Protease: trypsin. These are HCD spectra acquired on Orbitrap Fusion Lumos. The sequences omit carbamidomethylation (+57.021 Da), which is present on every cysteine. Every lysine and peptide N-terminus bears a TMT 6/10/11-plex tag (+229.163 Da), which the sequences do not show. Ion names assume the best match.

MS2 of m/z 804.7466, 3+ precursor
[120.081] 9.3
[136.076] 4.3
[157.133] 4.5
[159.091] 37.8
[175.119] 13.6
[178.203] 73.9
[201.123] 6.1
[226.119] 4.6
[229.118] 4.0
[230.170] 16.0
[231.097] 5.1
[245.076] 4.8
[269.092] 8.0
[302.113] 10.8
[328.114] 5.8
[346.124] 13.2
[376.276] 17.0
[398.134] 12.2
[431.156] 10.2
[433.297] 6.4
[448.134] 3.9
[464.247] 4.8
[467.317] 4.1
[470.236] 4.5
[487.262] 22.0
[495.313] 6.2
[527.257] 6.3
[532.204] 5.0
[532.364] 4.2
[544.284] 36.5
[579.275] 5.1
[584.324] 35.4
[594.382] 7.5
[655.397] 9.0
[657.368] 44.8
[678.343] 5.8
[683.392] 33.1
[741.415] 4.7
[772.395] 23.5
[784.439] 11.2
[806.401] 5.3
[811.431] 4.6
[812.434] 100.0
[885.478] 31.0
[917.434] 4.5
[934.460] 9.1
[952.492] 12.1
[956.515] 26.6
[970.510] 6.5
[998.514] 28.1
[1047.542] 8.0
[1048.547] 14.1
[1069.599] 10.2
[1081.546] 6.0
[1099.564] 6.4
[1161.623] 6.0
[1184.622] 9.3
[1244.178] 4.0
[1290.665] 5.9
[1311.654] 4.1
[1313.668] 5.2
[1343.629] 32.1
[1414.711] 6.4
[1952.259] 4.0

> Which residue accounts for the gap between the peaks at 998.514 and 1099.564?
They sit 101.050 apart, and that matches threonine (T) (residue mass 101.048).

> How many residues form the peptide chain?
20 residues in total.

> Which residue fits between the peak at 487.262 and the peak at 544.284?
Gap of 57.022 observed, consistent with residue mass 57.021 for glycine (G).

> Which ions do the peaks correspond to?
y1 +R 175.119, y4 +PQS 487.262, y5 +G 544.284, y6 +L 657.368, y7 +D 772.395, y8 +L 885.478, y9 +A 956.515, y10 +L 1069.599, y11 +D 1184.622, y12 +E 1313.668, y13 +T 1414.711, b4 584.324, b5 +V 683.392, b6 +E 812.434, b7 +W 998.514, b8 +T 1099.564, b10 +ED 1343.629, y4-NH3 470.236, y5-NH3 527.257, b8-H2O 1081.546, a5 655.397, a6 784.439, int. EV-CO 201.123, int. PQ 226.119, int. EV 229.118, int. TE 231.097, int. ED 245.076, int. TED-H2O 328.114, int. TED 346.124, int. WTED 532.204, W immonium 159.091, cleaved tag 230.170

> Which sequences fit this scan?
AGPEVEWTEDLALDLGPQSR, probability 99%

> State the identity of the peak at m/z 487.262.
The ion observed at m/z 487.262 is y4. It represents the last 4 residues (PQSR), charge 1+.

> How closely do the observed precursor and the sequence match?
Against the calculated m/z of 804.7463, the error is +0.3 ppm.

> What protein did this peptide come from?
Phospholipid transfer protein C2CD2L (C2cd2l, Q80X80), residues 328 to 347.